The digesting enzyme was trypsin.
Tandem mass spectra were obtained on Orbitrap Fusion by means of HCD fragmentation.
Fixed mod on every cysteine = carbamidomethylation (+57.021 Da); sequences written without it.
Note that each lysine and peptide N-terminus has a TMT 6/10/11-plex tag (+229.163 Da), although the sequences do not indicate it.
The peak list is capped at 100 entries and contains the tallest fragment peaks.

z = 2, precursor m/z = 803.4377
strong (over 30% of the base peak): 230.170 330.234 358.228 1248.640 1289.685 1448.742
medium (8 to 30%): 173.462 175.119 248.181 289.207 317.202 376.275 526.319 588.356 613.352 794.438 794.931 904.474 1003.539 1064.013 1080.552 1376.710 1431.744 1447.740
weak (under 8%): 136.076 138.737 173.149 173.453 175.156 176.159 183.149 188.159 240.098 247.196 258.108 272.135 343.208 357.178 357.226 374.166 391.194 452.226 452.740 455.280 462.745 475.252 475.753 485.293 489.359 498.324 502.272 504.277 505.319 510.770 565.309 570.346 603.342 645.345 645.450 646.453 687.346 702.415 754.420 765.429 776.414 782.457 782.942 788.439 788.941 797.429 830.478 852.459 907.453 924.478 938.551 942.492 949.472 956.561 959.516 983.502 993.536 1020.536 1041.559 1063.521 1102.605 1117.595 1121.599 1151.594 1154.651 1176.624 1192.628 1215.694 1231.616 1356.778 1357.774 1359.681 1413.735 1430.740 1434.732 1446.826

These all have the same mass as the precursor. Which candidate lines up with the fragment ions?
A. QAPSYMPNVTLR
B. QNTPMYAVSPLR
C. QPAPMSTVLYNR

Candidate C, QPAPMSTVLYNR.

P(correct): 0.99
Identified fragments:
1248.640  y11
358.228  b1
230.170  intact tag
330.234  a1
175.119  y1
1080.552  y9
526.319  b3
794.438  prec-H2O 2+
1431.744  b11
1041.559  b8
942.492  b7
136.076  imm Y
1231.616  y11-NH3
1154.651  b9
455.280  b2
1063.521  y9-NH3
852.459  y7
1151.594  y10
754.420  b5
498.324  a3
924.478  b7-H2O
1413.735  b11-H2O
765.429  y6
565.309  y4
272.135  y2-NH3
983.502  y8
452.226  y3
Probably co-isolated: SPAQYQVVLSER (2+), giving y3 391.194, b3 485.293, y4 504.277, y5 603.342, b4 613.352, y6 702.415, b5 776.414, y7 830.478, b6 904.474, y8 993.536, b7 1003.539, b8 1102.605, y9 1121.599, y10 1192.628, b9 1215.694, y11 1289.685